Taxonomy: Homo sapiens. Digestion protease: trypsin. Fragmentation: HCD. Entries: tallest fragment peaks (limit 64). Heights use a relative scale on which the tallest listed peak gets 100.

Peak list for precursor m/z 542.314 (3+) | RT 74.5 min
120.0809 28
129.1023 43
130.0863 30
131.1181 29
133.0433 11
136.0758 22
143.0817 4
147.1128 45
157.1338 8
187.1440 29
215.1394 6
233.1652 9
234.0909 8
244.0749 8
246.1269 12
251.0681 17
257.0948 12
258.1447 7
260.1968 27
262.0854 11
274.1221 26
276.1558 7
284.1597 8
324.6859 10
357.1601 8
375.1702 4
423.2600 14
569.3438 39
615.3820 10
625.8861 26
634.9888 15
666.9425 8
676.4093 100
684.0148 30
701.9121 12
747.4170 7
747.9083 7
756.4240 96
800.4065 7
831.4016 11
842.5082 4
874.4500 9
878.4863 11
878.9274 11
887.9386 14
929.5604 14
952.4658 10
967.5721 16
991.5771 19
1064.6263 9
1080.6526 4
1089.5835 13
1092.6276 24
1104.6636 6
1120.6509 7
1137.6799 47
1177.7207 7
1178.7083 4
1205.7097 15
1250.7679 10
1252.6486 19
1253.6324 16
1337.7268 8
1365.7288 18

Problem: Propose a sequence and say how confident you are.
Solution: IC[Carbamidomethyl]TLGLQRIFYLK, 99%

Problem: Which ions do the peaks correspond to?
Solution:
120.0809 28 imm. F
129.1023 43 y1-H2O
130.0863 30 y1-NH3
131.1181 29 unassigned
133.0433 11 imm. C(cam)
136.0758 22 imm. Y
143.0817 4 unassigned
147.1128 45 y1
157.1338 8 unassigned
187.1440 29 TL-CO internal
215.1394 6 TL internal
233.1652 9 unassigned
234.0909 8 C[Carbamidomethyl]T-CO internal
244.0749 8 C[Carbamidomethyl]T-H2O internal
246.1269 12 a2
251.0681 17 unassigned
257.0948 12 unassigned
258.1447 7 unassigned
260.1968 27 y2
262.0854 11 C[Carbamidomethyl]T internal
274.1221 26 b2
276.1558 7 unassigned
284.1597 8 unassigned
324.6859 10 unassigned
357.1601 8 b3-H2O
375.1702 4 b3
423.2600 14 y3
569.3438 39 y9++
615.3820 10 unassigned
625.8861 26 y10++
634.9888 15 unassigned
666.9425 8 unassigned
676.4093 100 y11++
684.0148 30 unassigned
701.9121 12 unassigned
747.4170 7 y12-H2O++
747.9083 7 y12-NH3++
756.4240 96 y12++
800.4065 7 unassigned
831.4016 11 unassigned
842.5082 4 unassigned
874.4500 9 unassigned
878.4863 11 unassigned
878.9274 11 unassigned
887.9386 14 unassigned
929.5604 14 unassigned
952.4658 10 unassigned
967.5721 16 y7
991.5771 19 unassigned
1064.6263 9 unassigned
1080.6526 4 y8
1089.5835 13 unassigned
1092.6276 24 unassigned
1104.6636 6 unassigned
1120.6509 7 y9-NH3
1137.6799 47 y9
1177.7207 7 unassigned
1178.7083 4 unassigned
1205.7097 15 unassigned
1250.7679 10 y10
1252.6486 19 unassigned
1253.6324 16 unassigned
1337.7268 8 unassigned
1365.7288 18 b11

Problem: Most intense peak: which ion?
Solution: The identity of the m/z 676.4093 peak is y11++: the last 11 residues (TLGLQRIFYLK), charge 2+.

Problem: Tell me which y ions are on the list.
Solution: y1, y2, y3, y7, y8, y9, y10, y11 and y12.

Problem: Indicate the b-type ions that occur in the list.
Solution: b2, b3 and b11.